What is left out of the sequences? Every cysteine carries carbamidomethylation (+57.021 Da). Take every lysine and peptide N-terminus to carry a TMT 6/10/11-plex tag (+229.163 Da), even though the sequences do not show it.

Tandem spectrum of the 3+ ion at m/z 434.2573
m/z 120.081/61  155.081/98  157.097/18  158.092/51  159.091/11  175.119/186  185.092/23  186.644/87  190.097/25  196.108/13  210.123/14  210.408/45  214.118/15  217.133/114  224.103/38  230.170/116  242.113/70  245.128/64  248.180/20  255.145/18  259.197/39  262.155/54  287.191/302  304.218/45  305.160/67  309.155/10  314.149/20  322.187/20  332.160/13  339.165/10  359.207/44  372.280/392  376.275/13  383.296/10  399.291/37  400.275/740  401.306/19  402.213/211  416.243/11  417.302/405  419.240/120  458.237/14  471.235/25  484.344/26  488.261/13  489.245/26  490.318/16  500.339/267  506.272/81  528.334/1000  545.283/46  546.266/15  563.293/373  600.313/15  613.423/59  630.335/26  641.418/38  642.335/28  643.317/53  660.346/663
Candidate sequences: {"GIQIPGSPFR": 0.99}
PTMs: only the fixed ones | Matched intensity: 83% | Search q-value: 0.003 | Stretches of unproven order: none
Annotation: 528.33 -> b(3), 400.28 -> b(2), 660.35 -> y(6), 372.28 -> a(2), 563.29 -> y(5), 287.19 -> b(1), 500.34 -> a(3), 402.21 -> y(3)-NH3, 175.12 -> y(1), 419.24 -> y(3), 230.17 -> whole tag, 155.08 -> internal-PG, 506.27 -> y(4), 242.11 -> internal-PGS, 305.16 -> y(2)-NH3, 245.13 -> y(4)-NH3++, 120.08 -> imm(F), 613.42 -> a(4), 643.32 -> y(6)-NH3, 158.09 -> y(1)-NH3, 545.28 -> y(5)-H2O, 259.20 -> a(1), 641.42 -> b(4), 224.10 -> internal-PGS-H2O, 642.34 -> y(6)-H2O, 489.25 -> y(4)-NH3, 185.09 -> internal-SP, 322.19 -> y(2), 314.15 -> internal-SPF-H2O, 157.10 -> internal-SP-CO, 546.27 -> y(5)-NH3, 210.12 -> y(3)++, 332.16 -> internal-SPF, 488.26 -> y(4)-H2O, 339.17 -> internal-PGSP

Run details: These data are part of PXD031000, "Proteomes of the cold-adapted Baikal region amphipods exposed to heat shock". Experimental condition: organism: Eulimnogammarus cyaneus; material: whole body; mixed conditions: heat shock (24.6 °C, 24 h), control 6 °C before and after exposition, pooled reference. The proteins underwent trypsin digestion. What were the spectra measured on? Q Exactive. Where isotope peaks gave a fragment's charge, it was converted to its singly charged m/z.